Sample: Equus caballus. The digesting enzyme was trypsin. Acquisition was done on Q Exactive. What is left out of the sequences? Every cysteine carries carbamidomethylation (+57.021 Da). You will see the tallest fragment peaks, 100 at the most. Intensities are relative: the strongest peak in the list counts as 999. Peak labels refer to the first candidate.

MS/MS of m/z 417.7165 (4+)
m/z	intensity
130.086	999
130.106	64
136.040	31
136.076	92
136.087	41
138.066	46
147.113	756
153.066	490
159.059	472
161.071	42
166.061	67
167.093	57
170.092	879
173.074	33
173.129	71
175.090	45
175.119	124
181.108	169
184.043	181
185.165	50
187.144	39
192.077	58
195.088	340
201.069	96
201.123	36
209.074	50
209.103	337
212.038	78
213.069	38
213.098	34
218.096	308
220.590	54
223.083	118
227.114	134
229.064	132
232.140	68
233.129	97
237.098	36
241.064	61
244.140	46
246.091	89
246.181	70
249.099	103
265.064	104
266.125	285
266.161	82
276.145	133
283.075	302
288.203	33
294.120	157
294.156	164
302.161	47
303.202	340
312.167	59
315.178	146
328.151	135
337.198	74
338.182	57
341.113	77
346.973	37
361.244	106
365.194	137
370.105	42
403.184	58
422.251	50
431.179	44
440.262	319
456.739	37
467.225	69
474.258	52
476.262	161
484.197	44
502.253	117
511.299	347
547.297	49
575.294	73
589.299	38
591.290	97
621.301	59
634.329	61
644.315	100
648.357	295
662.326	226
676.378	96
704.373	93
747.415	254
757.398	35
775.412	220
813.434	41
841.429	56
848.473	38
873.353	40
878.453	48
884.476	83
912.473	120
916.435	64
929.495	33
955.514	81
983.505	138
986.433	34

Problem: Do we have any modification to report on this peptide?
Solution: No, none.

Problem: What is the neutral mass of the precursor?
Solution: Subtract 1.00728 from the m/z and multiply the result by 4: 1666.837 Da.

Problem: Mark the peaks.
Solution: y1 +K 147.113, y2 +V 246.181, y3 +G 303.202, y4 +H 440.262, y5 +A 511.299, y6 +H 648.357, y8 +SI 848.473, b2 +NM 246.091, y1-17 130.086, y4-18 422.251, b2-17 229.064, a2 218.096, internal-AHG 266.125, internal-HGV 294.156, internal-ASR 315.178, internal-SIH 338.182, internal-AHGV 365.194, internal-HAHG 403.184, Y immonium 136.076

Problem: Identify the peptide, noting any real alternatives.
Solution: NMASRPYSIHAHGVK
Confidence in the match: very high, 99%

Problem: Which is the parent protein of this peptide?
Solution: Ceruloplasmin (CP, F6PQ46), residues 826 to 840.

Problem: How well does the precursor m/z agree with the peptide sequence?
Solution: m/z calculated: 417.7163. Resulting error: +0.4 ppm.

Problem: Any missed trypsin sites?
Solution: Zero missed sites.

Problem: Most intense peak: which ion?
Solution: The signal at m/z 130.086 is annotated y1-17: the last residue (K), charge 1+ after loss of ammonia.